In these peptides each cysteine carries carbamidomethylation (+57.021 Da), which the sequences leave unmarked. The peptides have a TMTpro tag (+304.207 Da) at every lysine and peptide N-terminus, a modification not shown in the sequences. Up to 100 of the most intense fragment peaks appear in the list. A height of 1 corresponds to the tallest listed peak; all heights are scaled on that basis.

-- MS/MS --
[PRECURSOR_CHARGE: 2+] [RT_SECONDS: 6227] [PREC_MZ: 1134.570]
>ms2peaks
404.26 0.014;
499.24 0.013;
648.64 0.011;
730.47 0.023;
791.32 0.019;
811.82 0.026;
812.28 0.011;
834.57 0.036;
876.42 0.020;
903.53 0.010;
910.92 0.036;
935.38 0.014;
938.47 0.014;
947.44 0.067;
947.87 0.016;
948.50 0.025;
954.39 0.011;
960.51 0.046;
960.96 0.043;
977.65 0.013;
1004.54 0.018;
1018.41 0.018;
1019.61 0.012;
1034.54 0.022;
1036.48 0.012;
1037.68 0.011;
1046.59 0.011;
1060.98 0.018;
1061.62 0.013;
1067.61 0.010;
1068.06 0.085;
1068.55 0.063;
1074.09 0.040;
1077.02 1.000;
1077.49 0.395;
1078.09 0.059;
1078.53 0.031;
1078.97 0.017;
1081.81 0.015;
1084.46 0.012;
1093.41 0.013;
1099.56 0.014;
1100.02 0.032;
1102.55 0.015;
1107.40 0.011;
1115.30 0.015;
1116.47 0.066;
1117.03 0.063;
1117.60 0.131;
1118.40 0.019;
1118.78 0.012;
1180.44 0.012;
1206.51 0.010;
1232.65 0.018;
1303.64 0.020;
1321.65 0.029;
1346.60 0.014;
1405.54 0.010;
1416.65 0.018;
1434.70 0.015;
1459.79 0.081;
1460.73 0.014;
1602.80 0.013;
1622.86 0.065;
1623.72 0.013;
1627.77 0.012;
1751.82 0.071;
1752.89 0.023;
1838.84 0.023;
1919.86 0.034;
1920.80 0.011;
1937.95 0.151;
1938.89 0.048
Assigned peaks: 1937.95 -> b14, 1117.60 -> b7, 1459.79 -> b10, 1751.82 -> b12, 947.44 -> b5, 1622.86 -> b11, 1938.89 -> b14 iso1, 834.57 -> b4, 1919.86 -> b14-H2O, 1321.65 -> y12, 1838.84 -> b13, 1752.89 -> b12 iso1, 1232.65 -> b8, 1460.73 -> b10 iso1, 1623.72 -> b11 iso1, 1920.80 -> b14-H2O iso1
Call: VEDWLGIDNLYESVNTP - 0.99
Molecular formula: C96[13C]7H155N21[15N]2O34
Matched intensity: 24%
Protein: Protein translocase subunit SecA (secA, A0A291Q9L4)
Species: Streptomyces formicae
Observed mass: 2267.125 Da
Peptide ends: one end was not made by the enzyme
Stretches of unproven order: V1-W4, G6-I7, N9-L10, N15-P17

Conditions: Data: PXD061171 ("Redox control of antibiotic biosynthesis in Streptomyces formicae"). The biological material was derived from Streptomyces formicae. The sample: material: whole-cell biomass; medium: SFM agar; time: 5 days growth. Protein digestion was performed with trypsin. Instrument: Orbitrap Eclipse (fragmentation by CID). Low-resolution MS/MS; allow 0.5 m/z on fragment masses.